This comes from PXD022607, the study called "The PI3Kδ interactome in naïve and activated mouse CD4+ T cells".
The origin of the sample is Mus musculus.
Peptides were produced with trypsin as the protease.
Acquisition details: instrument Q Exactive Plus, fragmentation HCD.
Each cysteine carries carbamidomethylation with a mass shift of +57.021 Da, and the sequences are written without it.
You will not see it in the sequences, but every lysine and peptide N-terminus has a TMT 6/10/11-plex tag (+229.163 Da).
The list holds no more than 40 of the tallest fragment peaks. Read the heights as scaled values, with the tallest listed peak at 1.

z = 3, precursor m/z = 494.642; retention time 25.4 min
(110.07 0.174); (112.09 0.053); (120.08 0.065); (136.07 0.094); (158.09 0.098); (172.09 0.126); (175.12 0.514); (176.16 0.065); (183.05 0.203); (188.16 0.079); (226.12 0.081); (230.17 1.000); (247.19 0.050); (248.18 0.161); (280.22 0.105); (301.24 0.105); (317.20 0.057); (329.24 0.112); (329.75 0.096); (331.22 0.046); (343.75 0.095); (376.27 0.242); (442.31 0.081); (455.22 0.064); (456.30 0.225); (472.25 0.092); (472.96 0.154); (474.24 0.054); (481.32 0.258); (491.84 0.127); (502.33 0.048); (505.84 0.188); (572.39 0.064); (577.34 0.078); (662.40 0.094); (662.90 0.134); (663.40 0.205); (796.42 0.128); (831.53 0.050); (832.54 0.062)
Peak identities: 175.12 y(1); 472.25 y(4); 796.42 y(7); 577.34 y(8)++; 329.24 b(1); 343.75 b(2)++; 456.30 b(4)++; 505.84 b(5)++; 158.09 y(1)-NH3; 455.22 y(4)-NH3; 301.24 a(1); 112.09 imm(R-NH3); 230.17 cleaved tag
Candidates: {"VKPQVPAER": 0.99}
Modified residues: only the fixed ones
Formula: C61[13C]8H118N16[15N]2O17
Calculated monoisotopic mass: 1480.9131 Da
Matched intensity: 48%
Backbone bonds with an ion: 5 of 8
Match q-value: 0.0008
From protein: Ubiquitin carboxyl-terminal hydrolase 8 (Usp8, Q80U87)
Residues: 660-668
Protein's organism: Mus musculus
Measured neutral mass: 1480.904 Da
Stretches of unproven order: P3-Q4, P6-E8